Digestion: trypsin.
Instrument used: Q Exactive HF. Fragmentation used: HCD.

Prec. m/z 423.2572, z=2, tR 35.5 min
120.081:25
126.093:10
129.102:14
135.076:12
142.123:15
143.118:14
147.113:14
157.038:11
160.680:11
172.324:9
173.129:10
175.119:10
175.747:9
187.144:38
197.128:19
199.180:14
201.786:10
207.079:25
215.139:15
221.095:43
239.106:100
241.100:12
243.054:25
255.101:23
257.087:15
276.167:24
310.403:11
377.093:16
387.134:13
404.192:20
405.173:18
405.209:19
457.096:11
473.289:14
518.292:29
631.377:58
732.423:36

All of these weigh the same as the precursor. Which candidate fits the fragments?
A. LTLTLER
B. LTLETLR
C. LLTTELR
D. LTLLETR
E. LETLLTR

D. The b and y ions that match come to 5 for A, 5 for B, 3 for C, 7 for D and 3 for E.

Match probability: 99%
Explained peaks: 175.119 y1, 187.144 a2, 197.128 b2-H2O, 215.139 b2, 276.167 y2, 405.209 y3, 518.292 y4, 631.377 y5, 732.423 y6